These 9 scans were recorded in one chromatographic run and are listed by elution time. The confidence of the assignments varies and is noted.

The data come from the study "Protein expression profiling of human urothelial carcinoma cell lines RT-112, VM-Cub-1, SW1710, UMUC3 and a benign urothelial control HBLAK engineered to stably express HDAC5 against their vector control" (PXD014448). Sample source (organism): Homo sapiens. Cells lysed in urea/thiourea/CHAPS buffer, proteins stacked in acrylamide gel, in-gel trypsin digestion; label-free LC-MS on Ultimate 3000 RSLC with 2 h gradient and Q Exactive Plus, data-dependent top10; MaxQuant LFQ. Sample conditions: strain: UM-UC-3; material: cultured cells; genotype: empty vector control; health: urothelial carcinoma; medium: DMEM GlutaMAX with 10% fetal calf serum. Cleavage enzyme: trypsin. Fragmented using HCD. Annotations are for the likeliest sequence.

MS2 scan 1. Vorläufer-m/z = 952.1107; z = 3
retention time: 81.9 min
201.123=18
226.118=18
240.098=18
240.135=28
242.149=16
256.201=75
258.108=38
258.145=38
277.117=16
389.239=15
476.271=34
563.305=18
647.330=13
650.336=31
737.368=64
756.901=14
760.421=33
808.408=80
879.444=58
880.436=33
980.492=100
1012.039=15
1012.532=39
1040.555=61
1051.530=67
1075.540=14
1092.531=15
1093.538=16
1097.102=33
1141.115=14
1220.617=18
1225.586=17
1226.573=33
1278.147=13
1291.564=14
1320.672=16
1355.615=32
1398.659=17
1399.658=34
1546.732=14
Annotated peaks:
389.239  y(3)+
476.271  y(4)+
563.305  y(5)+
650.336  y(6)+
737.368  y(7)+
808.408  y(8)+
879.444  y(9)+
258.145  b(2)+
1092.531  b(9)+
240.135  b(2)-H2O+
1093.538  b(9)+ M+1
Top candidate: EKLC[Carbamidomethyl]YVALDFEQEM[Oxidation]AMAASSSSLEK via the M+1 peak (50%); else EKLC[Carbamidomethyl]YVALDFEQEMAM[Oxidation]AASSSSLEK via the M+1 peak (40%)
Organism: Homo sapiens

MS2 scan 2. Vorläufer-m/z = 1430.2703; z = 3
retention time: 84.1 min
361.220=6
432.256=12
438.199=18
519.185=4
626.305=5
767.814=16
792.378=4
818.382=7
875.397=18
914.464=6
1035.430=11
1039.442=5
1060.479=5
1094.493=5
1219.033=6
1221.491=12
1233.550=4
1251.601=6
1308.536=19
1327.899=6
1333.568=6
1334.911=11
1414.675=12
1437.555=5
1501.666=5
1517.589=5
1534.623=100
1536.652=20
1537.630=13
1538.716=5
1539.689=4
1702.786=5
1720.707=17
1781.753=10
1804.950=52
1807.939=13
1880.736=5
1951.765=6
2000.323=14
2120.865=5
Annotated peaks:
361.220  y(3)+
432.256  y(4)+
818.382  y(7)+
875.397  y(8)+
438.199  y(8)++
1035.430  y(9)+
1221.491  y(11)+
1308.536  y(12)+
1437.555  y(13)+
1534.623  y(14)+
767.814  y(14)++
1720.707  y(15)+
1880.736  y(16)+
1781.753  y(31)++
1951.765  y(34)++
2000.323  y(35)++
1538.716  b(14)+
1517.589  y(14)-NH3+
Top candidate: WTPPQDSGGREDIVYSVTC[Carbamidomethyl]EQ[Deamidated]C[Carbamidomethyl]WPESGEC[Carbamidomethyl]GPC[Carbamidomethyl]EASVR via the M+2 peak (65%); else WTPPQ[Deamidated]DSGGREDIVYSVTC[Carbamidomethyl]EQC[Carbamidomethyl]WPESGEC[Carbamidomethyl]GPC[Carbamidomethyl]EASVR via the M+2 peak (15%); else WTPPQDSGGREDIVYSVTC[Carbamidomethyl]EQC[Carbamidomethyl]WPESGEC[Carbamidomethyl]GPC[Carbamidomethyl]EASVR via the M+3 peak (5%)
Organism: Homo sapiens

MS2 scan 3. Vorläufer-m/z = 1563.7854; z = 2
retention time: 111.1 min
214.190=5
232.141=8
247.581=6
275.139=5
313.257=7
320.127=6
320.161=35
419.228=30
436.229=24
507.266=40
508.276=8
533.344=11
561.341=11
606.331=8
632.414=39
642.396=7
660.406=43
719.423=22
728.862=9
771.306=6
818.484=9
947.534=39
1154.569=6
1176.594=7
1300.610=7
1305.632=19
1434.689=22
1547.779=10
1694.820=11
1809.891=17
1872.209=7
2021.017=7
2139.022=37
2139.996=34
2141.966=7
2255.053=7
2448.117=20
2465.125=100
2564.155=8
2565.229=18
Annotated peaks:
232.141  y(2)+
436.229  y(4)+
507.266  y(5)+
606.331  y(6)+
719.423  y(7)+
818.484  y(8)+
947.534  y(9)+
1176.594  y(11)+
1305.632  y(12)+
1434.689  y(13)+
1547.779  y(14)+
1694.820  y(15)+
2139.022  y(19)+
2465.125  y(22)+
561.341  b(5)+
660.406  b(6)+
2448.117  y(22)-NH3+
642.396  b(6)-H2O+
214.190  a(2)+
533.344  a(5)+
632.414  a(6)+
320.161  internal TAF
419.228  internal TAFV
Top candidate: KITAFVPNDGC[Carbamidomethyl]LNFIEENDEVLVAGFGR via the M+2 peak (99%)
Elemental formula: C139H214N36O44S
Bond coverage: 15 of 27
Organism: Homo sapiens

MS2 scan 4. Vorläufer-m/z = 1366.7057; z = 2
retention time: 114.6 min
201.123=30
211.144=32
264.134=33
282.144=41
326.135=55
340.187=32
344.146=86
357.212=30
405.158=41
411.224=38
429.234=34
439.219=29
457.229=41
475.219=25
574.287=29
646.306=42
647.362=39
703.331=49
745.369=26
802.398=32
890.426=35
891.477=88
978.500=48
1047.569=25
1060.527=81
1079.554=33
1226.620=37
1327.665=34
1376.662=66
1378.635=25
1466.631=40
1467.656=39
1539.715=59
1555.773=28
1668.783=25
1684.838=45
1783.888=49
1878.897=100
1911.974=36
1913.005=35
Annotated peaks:
647.362  y(5)+
891.477  y(7)+
978.500  y(8)+
1079.554  y(9)+
1226.620  y(10)+
1327.665  y(11)+
1555.773  y(13)+
1684.838  y(14)+
1783.888  y(15)+
1911.974  y(16)+
344.146  b(3)+
457.229  b(4)+
1047.569  b(9)+
357.212  y(3)-NH3+
326.135  b(3)-H2O+
439.219  b(4)-H2O+
703.331  b(6)-H2O+
802.398  b(7)-H2O+
201.123  a(2)+
429.234  a(4)+
405.158  internal PFC[Carbamidomethyl]
745.369  internal PFC[Carbamidomethyl]LQV
Top candidate: EVDIYTVKVEDLTFTSPFC[Carbamidomethyl]LQVK via the M+1 peak (99%)
Elemental formula: C125H195N27O39S
Bond coverage: 12 of 22
Organism: Homo sapiens

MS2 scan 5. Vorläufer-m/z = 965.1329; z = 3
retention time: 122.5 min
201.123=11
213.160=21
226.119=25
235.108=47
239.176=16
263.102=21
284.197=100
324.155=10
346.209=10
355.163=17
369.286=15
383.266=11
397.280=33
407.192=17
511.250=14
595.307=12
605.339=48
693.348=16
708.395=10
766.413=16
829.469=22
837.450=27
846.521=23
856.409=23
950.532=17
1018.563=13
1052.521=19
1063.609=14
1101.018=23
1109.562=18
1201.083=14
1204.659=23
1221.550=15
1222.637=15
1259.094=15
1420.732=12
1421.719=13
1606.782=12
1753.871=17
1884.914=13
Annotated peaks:
693.348  y(5)+
856.409  y(6)+
1052.521  y(8)+
1109.562  y(9)+
1222.637  y(10)+
1101.018  y(19)++
1201.083  y(21)++
263.102  b(2)+
235.108  a(2)+
Top candidate: DFLDSLGFSTREEGDLGPVYGFQWR via the M+2 peak (90%)
Elemental formula: C132H187N33O41
Bond coverage: 8 of 24
Organism: Homo sapiens

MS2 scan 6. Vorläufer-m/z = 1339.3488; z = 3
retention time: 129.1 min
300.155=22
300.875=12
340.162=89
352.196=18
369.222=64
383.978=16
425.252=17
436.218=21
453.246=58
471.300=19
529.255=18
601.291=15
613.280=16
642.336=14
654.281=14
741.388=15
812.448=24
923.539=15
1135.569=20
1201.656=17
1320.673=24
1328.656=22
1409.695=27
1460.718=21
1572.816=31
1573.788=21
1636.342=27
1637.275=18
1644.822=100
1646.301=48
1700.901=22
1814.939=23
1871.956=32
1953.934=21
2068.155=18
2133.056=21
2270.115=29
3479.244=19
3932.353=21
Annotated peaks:
369.222  y(3)+
529.255  y(4)+
642.336  y(5)+
812.448  y(7)+
1201.656  y(10)+
1572.816  y(13)+
1700.901  y(14)+
1814.939  y(15)+
1409.695  y(24)++
1644.822  y(28)++
613.280  b(6)+
1871.956  b(33)++
352.196  y(3)-NH3+
1636.342  y(28)-NH3++
300.155  internal EAV
340.162  internal PGGQ
453.246  internal PGGQL
471.300  internal LPFL
Top candidate: LC[Carbamidomethyl]PGGQLPFLLYGTEVHTDTNKIEEFLEAVLC[Carbamidomethyl]PPR via the M+2 peak (55%); else LC[Carbamidomethyl]PGGQLPFLLYGTEVHTDTN[Deamidated]KIEEFLEAVLC[Carbamidomethyl]PPR via the M+1 peak (35%)
Organism: Homo sapiens

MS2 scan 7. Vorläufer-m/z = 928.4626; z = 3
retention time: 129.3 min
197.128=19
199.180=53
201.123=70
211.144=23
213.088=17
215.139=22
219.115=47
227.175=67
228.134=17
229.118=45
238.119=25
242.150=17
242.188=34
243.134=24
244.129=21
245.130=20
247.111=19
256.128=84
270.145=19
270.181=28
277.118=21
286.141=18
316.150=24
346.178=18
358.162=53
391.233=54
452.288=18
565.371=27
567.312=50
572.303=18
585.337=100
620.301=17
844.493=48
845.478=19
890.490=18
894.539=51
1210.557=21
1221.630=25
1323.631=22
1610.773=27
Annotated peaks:
391.233  y(3)+
620.301  y(5)+
1210.557  y(10)+
1323.631  y(11)+
1610.773  y(14)+
256.128  b(3)-H2O+
Top candidate: VSSIDLEIDSLSSLLDDMTKNDPFK via the M+1 peak (60%); else something else (40%)

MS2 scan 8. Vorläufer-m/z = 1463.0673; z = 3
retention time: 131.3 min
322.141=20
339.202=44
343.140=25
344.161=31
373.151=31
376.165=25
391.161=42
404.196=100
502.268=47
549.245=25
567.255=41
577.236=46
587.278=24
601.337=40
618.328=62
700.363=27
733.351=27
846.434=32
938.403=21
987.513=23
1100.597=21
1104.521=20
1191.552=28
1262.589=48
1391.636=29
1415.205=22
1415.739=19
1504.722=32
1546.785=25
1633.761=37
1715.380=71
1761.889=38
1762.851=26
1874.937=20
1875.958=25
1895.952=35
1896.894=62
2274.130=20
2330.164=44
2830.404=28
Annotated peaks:
404.196  y(3)+
618.328  y(5)+
733.351  y(6)+
846.434  y(7)+
1104.521  y(9)+
1191.552  y(10)+
1262.589  y(11)+
1391.636  y(12)+
1504.722  y(13)+
1633.761  y(14)+
1874.937  y(16)+
2330.164  y(21)+
1415.205  y(26)++
1715.380  y(31)++
1895.952  y(34)++
322.141  b(3)+
587.278  y(10)-H2O++
391.161  b(4)-H2O+
577.236  b(5)-H2O+
938.403  b(8)-H2O+
339.202  internal PQL
502.268  internal YPQL
601.337  internal PQLYV
700.363  internal PTYPQL
Top candidate: AYSSWPTYPQLYVSGELIGGLDIIKELEASEELDTIC[Carbamidomethyl]PK via the M+2 peak (90%)
Elemental formula: C199H306N44O65S
Bond coverage: 16 of 38
Organism: Homo sapiens

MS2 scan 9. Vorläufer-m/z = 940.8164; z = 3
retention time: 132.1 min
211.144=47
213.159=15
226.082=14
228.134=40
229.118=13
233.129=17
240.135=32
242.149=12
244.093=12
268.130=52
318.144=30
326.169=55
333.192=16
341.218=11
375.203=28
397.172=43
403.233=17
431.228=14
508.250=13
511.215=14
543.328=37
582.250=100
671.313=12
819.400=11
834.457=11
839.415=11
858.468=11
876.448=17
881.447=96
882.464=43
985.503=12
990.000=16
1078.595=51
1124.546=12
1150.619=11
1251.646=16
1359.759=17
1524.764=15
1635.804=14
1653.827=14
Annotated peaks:
508.250  y(4)+
671.313  y(5)+
881.447  y(7)+
1251.646  y(10)+
1524.764  y(12)+
876.448  y(14)++
990.000  y(16)++
268.130  b(3)+
397.172  b(4)+
511.215  b(5)+
582.250  b(6)+
1635.804  y(13)-NH3+
240.135  a(3)+
211.144  internal PL
213.159  internal LV
226.082  internal EN-H2O
228.134  internal LN
242.149  internal IQ
244.093  internal EN
341.218  internal LNL
375.203  internal FLN
Top candidate: GD[Dehydrated]LENAFLNLVQC[Carbamidomethyl]IQNKPLYFADR (35%); else something else (65%)